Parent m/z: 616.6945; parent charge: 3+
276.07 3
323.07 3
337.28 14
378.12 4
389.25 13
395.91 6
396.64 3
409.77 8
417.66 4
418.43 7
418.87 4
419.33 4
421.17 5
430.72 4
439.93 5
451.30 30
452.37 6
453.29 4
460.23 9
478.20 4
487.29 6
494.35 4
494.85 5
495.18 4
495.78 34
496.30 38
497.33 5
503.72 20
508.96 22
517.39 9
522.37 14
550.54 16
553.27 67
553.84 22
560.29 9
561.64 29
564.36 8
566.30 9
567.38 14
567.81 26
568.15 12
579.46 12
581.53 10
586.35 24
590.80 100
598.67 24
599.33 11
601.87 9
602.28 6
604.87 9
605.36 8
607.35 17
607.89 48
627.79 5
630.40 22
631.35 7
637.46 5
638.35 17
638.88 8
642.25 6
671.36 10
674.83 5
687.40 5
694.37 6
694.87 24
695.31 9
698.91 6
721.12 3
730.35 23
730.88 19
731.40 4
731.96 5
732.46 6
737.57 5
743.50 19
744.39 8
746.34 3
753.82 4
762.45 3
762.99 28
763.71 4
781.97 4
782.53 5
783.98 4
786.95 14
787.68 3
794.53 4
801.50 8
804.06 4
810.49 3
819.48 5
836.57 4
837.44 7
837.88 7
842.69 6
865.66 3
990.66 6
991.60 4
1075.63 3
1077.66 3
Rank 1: [TMTpro]-AALC[Carbamidomethyl]ASQVLGLALTR
Assignment confidence: 90%
Other candidates: none in contention
Mods: a TMTpro tag on the N-terminus and carbamidomethylation on C4 | Chemical formula: C74[13C]7H143N21[15N]2O23S | Calculated monoisotopic mass: 1847.0623 Da | Precursor mass error: -0.4 ppm | Explained intensity: 23% | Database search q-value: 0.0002 | Species: Streptomyces formicae | Observed mass: 1847.062 Da
Marked peaks: y2 (276.07) | y3 (389.25) | y4 (460.23) | b7 2+ (503.72) | b8 2+ (553.27) | b3 (560.29) | y6 (630.40) | y6 isotope (631.35) | b10 2+ (638.35) | b11 2+ (694.87) | b12 2+ (730.35) | y7 (743.50) | y7 isotope (744.39) | b13 2+ (786.95) | y8 (842.69)

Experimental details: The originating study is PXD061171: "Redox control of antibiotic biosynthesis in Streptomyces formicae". Sample organism: Streptomyces formicae. The sample: material: whole-cell biomass; medium: SFM agar; time: 5 days growth. Protease used: trypsin. Instrument: Orbitrap Eclipse; fragmentation: CID. Fragments were measured at unit resolution, so match them within 0.5 m/z.